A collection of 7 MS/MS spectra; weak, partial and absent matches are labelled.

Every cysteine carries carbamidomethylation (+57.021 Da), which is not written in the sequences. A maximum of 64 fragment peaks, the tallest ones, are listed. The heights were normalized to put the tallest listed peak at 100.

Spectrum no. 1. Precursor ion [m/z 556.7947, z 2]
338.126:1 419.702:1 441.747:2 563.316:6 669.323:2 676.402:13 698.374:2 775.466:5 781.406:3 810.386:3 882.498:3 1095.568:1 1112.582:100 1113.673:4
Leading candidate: SSYVLSK(hib)SR - 0.40
Peak labels: 563.316 [y4], 676.402 [y5], 775.466 [y6]

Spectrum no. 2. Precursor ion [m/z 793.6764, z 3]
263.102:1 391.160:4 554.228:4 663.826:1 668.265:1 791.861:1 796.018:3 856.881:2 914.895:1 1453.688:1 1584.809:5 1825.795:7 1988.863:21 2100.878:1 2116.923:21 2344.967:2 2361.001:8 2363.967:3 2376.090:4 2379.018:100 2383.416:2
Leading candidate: DFQYNEEEMK(hib)ADKEEMTR - 0.20 / DFQYNEEEMKADK(hib)EEMTR - 0.20
Positional isomers that this scan does not fully resolve.
Peak labels (top candidate): 263.102 [b2], 391.160 [b3], 554.228 [b4], 668.265 [b5], 791.861 [y12++], 1453.688 [y11], 1825.795 [y14], 1988.863 [y15], 2116.923 [y16], 2379.018 [precursor]

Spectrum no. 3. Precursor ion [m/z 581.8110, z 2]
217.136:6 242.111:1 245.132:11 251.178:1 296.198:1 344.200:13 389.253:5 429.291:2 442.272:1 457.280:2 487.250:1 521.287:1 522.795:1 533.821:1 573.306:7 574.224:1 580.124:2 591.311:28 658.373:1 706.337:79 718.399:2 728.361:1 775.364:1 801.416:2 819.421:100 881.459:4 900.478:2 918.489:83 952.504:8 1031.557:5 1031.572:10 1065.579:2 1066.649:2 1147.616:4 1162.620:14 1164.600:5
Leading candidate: MLVLDSDK(hib)R - 0.90
Mods: hydroxyisobutyrylation on K8; Bonds covered: 6 of 8; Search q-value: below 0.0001; Source protein: Mitogen-activated protein kinase 14 (Mapk14, P47811); Residues: 288-296; Residues the ladder does not order: S6-D7, K8-R9
Peak labels: 217.136 [a2], 245.132 [b2], 344.200 [b3], 389.253 [y2], 429.291 [a4], 457.280 [b4], 487.250 [y3-NH3], 591.311 [y4], 706.337 [y5], 801.416 [y6-H2O], 819.421 [y6], 900.478 [y7-H2O], 918.489 [y7], 1031.572 [y8], 1162.620 [precursor]

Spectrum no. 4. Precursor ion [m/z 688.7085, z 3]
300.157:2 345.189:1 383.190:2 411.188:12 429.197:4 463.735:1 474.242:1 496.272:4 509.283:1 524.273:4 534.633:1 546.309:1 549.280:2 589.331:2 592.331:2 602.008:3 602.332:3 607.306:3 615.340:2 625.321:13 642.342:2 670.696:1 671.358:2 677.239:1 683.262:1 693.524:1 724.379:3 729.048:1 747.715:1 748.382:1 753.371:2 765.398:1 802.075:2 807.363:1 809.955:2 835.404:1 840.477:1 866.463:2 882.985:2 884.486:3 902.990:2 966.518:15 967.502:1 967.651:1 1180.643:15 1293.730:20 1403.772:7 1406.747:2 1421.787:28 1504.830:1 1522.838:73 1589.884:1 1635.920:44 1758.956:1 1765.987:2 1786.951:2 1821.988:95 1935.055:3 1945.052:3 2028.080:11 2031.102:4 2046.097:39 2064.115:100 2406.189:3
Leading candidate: EIGELTQLK(hib)ELHIQGNR - 0.90
Mods: hydroxyisobutyrylation on K9; Bonds covered: 11 of 16; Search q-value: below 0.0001; Source protein: Ras suppressor protein 1 (Rsu1, Q01730); Residues: 175-191; Residues the ladder does not order: E10-L11, H12-I13, Q14-R17
Peak labels: 300.157 [b3], 411.188 [b4-H2O], 429.197 [b4], 474.242 [y4], 524.273 [b5-H2O], 625.321 [b6-H2O], 724.379 [y6], 753.371 [b7-H2O], 809.955 [y13-NH3++], 866.463 [b8-H2O], 882.985 [y14++], 902.990 [y15-NH3++], 966.518 [y8], 1180.643 [y9], 1293.730 [y10], 1403.772 [y11-H2O], 1421.787 [y11], 1504.830 [y12-H2O], 1522.838 [y12], 1635.920 [y13], 1821.988 [y15], 1935.055 [y16], 2064.115 [precursor]

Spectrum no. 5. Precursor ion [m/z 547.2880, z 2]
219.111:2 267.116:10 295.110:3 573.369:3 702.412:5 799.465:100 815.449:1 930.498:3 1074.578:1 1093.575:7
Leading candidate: YMPEK(hib)LAR - 0.90
Mods: hydroxyisobutyrylation on K5; Bonds covered: 4 of 7; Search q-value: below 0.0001; Source protein: Unconventional myosin-VI (Myo6, Q64331); Residues: 721-728; Residues the ladder does not order: K5-R8
Peak labels: 267.116 [a2], 295.110 [b2], 573.369 [y4], 702.412 [y5], 799.465 [y6], 930.498 [y7]

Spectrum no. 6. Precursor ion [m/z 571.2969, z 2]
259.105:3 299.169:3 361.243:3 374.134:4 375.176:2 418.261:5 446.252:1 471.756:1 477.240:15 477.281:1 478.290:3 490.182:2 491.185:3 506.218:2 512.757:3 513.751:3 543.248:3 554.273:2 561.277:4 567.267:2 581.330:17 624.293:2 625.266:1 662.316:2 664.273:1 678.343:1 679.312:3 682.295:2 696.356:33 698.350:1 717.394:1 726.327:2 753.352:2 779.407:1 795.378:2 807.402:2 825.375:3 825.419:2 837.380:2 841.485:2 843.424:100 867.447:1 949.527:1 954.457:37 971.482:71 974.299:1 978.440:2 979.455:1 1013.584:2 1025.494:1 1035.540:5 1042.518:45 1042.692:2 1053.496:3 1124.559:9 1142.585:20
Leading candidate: VAQFDYGK(hib)K - 0.85
Mods: hydroxyisobutyrylation on K8; Bonds covered: 7 of 8; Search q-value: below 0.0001; Source protein: ATPase family AAA domain-containing protein 3A (Atad3a, Q925I1); Residues: 505-513; Residues the ladder does not order: K8-K9
Peak labels: 299.169 [b3], 361.243 [y2], 418.261 [y3], 477.240 [y7-H2O++], 512.757 [y8-H2O++], 543.248 [b5-H2O], 561.277 [b5], 581.330 [y4], 678.343 [y5-H2O], 696.356 [y5], 825.419 [y6-H2O], 843.424 [y6], 954.457 [y7-NH3], 971.482 [y7], 978.440 [b8-NH3], 1025.494 [y8-NH3], 1042.518 [y8]

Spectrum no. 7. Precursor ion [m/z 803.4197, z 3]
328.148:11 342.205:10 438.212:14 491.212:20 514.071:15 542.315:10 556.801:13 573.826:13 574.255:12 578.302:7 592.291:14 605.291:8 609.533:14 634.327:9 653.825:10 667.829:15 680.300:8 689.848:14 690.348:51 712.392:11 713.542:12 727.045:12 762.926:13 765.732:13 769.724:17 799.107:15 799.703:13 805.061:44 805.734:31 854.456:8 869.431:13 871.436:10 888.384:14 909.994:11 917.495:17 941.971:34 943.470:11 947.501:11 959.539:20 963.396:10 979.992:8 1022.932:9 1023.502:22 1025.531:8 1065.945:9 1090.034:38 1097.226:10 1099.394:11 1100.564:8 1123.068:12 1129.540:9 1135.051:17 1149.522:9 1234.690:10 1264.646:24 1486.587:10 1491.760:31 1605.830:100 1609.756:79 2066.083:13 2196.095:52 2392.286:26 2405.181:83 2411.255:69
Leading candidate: LVEALCAEHQINLIK(hib)VDDNK - 0.40
Peak labels: 342.205 [b3], 491.212 [y4], 689.848 [b12++], 765.732 [y19+++], 909.994 [b15++], 917.495 [y7], 941.971 [y15++], 959.539 [b16++], 1023.502 [b9], 1025.531 [y17-NH3++], 1090.034 [y18-NH3++], 1123.068 [b19-NH3++], 1264.646 [b11], 1491.760 [b13], 2196.095 [y18]

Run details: The sample under study is from Mus musculus. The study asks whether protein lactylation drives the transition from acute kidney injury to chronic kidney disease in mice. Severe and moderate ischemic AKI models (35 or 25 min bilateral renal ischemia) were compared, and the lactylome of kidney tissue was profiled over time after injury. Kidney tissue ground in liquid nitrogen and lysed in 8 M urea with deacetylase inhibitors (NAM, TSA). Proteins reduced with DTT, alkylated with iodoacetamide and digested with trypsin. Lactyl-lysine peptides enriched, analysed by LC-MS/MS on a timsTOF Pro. The sample was digested using trypsin. Mass spectrometer used: timsTOF Pro. Multiply charged fragments may be listed at their singly charged m/z, since the data were charge-deconvoluted.